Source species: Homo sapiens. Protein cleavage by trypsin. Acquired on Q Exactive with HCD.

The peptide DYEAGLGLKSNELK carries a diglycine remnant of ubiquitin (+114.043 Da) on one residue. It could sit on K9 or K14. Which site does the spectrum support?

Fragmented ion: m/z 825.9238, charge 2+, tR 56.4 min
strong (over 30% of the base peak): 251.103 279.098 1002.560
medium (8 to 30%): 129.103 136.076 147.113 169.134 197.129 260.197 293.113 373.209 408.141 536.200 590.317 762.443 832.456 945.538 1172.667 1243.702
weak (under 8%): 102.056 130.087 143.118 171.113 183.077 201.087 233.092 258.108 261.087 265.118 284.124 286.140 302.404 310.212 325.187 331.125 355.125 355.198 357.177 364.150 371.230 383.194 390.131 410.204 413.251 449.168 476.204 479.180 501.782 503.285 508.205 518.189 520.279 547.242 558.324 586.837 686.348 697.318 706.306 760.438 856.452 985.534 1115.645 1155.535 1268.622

The ions y1+ at 147.113, y2+ at 260.197 and y5+ at 590.317 fit K9 and not K14. The residue carrying it is K9: DYEAGLGLK[+114.0429]SNELK.

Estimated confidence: firm, 99%
Explained peaks: 102.056 is imm(E), 129.103 is y1-H2O+, 130.087 is y1-NH3+, 136.076 is imm(Y), 143.118 is int. GL-CO, 147.113 is y1+, 171.113 is int. GL, 183.077 is int. EA-H2O, 201.087 is int. EA, 251.103 is a2+, 258.108 is int. EAG, 260.197 is y2+, 261.087 is b2-H2O+, 265.118 is int. YE-CO, 279.098 is b2+, 293.113 is int. YE, 331.125 is int. SNE, 357.177 is int. NEL, 364.150 is int. YEA, 371.230 is y3-H2O+, 390.131 is b3-H2O+, 408.141 is b3+, 413.251 is int. GLK[+114.0429], 479.180 is b4+, 501.782 is y8++, 503.285 is y4+, 508.205 is a5+, 518.189 is b5-H2O+, 536.200 is b5+, 558.324 is y9++, 586.837 is y10++, 590.317 is y5+, 706.306 is b7+, 832.456 is y6+, 945.538 is y7+, 985.534 is y8-NH3+, 1002.560 is y8+, 1115.645 is y9+, 1172.667 is y10+, 1243.702 is y11+